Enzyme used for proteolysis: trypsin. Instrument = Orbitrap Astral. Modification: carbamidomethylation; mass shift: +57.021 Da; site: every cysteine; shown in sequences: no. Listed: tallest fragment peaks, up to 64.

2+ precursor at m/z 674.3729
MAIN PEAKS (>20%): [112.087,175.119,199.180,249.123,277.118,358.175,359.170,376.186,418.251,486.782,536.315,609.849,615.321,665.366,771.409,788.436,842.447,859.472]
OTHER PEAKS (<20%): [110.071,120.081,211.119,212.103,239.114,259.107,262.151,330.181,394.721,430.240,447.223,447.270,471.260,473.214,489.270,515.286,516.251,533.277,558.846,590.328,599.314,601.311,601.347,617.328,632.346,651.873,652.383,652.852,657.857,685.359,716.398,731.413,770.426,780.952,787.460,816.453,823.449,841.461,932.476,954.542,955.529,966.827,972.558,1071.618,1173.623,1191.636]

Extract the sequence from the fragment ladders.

In neutral form, the 2+ precursor at m/z 674.3729 has a mass of 1346.731 Da.

With water plus a proton (19.018) as the starting point, the y ladder from the C-terminus reads:
y1 175.119: +156.101 = R
y3 418.251: +243.132 = a gap (could be D + K, or R + S, in either order)
y4 533.277: +115.026 = D
y5 632.346: +99.069 = V
y6 731.413: +99.067 = V
y7 788.436: +57.023 = G
y8 859.472: +71.036 = A
y9 972.558: +113.086 = L/I
y10 1071.618: +99.060 = V
End of the y ladder to MH+: 276.12 = a gap (could be E + F, in either order)

b ions: N-terminus first, starting mass one proton (1.007):
b2 277.118: +276.111 = a gap (could be E + F, in either order)
b3 376.186: +99.068 = V
b4 489.270: +113.084 = L/I
b? 617.328: +128.058 = a gap (could be Q, or A + G, in either order)
b? 716.398: +99.070 = V
b? 1173.623: +457.225 = unidentified residues
Last b ion to whole peptide (MH+, less water): 156.10 = R

The steps fix <276.111>VLAGVVD<243.132>R, where a mass stands for residues that they leave open. Leu and Ile weigh the same, so both are written L.

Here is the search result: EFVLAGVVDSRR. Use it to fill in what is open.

276.111 = EF (calculated 276.111)
243.132 = SR (calculated 243.133)
Calculated mass 1346.731 Da; observed 1346.731 Da.

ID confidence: confident
What each peak is: b2 at 277.118, precursor-H2O++ at 665.366, b3 at 376.186, y3 at 418.251, y1 at 175.119, y7-NH3 at 771.409, a2 at 249.123, y11++ at 609.849, y7 at 788.436, y8-NH3 at 842.447, b3-H2O at 358.175, y10++ at 536.315, y8 at 859.472, y5-NH3 at 615.321, imm. R-NH3 at 112.087, y9++ at 486.782, internal DSR at 359.170, imm. F at 120.081, y5 at 632.346, y7-H2O at 770.426, b6 at 617.328, y7++ at 394.721, y8-H2O at 841.461, b4 at 489.270, b11 at 1173.623, y4 at 533.277, y9 at 972.558, y8++ at 430.240, b2-H2O at 259.107, y9-H2O at 954.542, b7 at 716.398, y9-NH3 at 955.529, y10 at 1071.618, y6 at 731.413, y4-NH3 at 516.251, b6-H2O at 599.314, b4-H2O at 471.260